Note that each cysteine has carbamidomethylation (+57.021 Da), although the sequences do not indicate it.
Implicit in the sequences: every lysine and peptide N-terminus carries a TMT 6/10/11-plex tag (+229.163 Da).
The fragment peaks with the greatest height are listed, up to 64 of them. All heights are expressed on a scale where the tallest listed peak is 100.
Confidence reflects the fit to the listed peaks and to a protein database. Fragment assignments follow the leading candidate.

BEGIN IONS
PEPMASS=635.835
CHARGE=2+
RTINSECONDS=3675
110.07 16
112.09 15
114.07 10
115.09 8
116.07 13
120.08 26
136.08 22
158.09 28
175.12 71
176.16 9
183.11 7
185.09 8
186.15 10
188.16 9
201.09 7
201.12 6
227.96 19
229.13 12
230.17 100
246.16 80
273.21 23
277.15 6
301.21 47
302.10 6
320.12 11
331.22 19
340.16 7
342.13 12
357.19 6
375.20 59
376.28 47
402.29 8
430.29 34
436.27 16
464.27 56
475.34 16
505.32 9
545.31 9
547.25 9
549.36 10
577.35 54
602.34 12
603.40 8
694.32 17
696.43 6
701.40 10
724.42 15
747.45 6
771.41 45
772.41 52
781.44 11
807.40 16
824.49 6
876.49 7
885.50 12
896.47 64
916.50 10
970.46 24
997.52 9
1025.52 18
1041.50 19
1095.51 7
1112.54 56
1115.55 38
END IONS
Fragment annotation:
| m/z | ion |
|---|---|
| 175.12 | y1 |
| 246.16 | y2 |
| 375.20 | y3 |
| 547.25 | y5 |
| 694.32 | y6 |
| 807.40 | y7 |
| 970.46 | y8 |
| 301.21 | b1 |
| 464.27 | b2 |
| 577.35 | b3 |
| 724.42 | b4 |
| 781.44 | b5 |
| 896.47 | b6 |
| 1025.52 | b7 |
| 158.09 | y1-17 |
| 229.13 | y2-17 |
| 357.19 | y3-18 |
| 273.21 | a1 |
| 436.27 | a2 |
| 549.36 | a3 |
| 696.43 | a4 |
| 997.52 | a7 |
| 201.09 | EA internal |
| 277.15 | YL internal |
| 302.10 | GDE internal |
| 320.12 | FGD internal |
| 112.09 | immonium R-17 |
| 120.08 | immonium F |
| 136.08 | immonium Y |
| 230.17 | cleaved tag |
Candidate peptides: {"AYLFGDEAR": "99%"}
PTMs: only the fixed ones; Calculated monoisotopic mass: 1269.6556 Da; Share of listed intensity explained: 60%; Backbone bonds with an ion: 8 of 8; Species: Drosophila melanogaster; Order taken from the database: none

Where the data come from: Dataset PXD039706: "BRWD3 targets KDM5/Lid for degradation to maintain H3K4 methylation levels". Biological source: Drosophila melanogaster. Sample details: material: embryos; time: 18-24 h after egg laying; extract: anti-HA immunoprecipitation; mixed conditions: BRWD3-HA IP and Oregon-R control IP, 3 replicates each. Protease used: trypsin. Measured on Orbitrap Fusion (HCD).